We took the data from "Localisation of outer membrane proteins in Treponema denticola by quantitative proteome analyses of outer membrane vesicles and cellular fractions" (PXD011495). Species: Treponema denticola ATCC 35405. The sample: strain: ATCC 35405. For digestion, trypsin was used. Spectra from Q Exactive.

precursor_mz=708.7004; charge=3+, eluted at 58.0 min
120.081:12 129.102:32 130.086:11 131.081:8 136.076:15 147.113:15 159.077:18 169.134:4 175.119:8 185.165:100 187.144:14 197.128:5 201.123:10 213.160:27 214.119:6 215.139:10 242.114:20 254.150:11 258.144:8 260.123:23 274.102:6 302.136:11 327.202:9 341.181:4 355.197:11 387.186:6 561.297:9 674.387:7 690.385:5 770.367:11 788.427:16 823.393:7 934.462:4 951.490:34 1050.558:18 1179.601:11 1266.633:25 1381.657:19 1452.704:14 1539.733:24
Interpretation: VITGTLSADSEVYNLREEK (prob. 99%)
Calculated monoisotopic mass: 2123.0746 Da | Error: +2.2 ppm | Explained intensity: 85% | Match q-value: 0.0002 | Organism: Treponema denticola | Precursor neutral mass: 2123.079 Da | Order not fixed by the main ion series: V1-I2, T3-L6, R16-E18
Labelled peaks:
147.113 → y1
561.297 → y4
674.387 → y5
788.427 → y6
951.490 → y7
1050.558 → y8
1179.601 → y9
1266.633 → y10
1381.657 → y11
1452.704 → y12
1539.733 → y13
770.367 → y13²⁺
213.160 → b2
129.102 → y1-H2O
130.086 → y1-NH3
258.144 → y2-H2O
387.186 → y3-H2O
934.462 → y7-NH3
185.165 → a2
131.081 → internal-TG-CO
159.077 → internal-TG
187.144 → internal-IT-CO
197.128 → internal-IT-H2O
201.123 → internal-LS
215.139 → internal-IT
242.114 → internal-TGT-H2O
260.123 → internal-TGT
274.102 → internal-SAD
136.076 → imm(Y)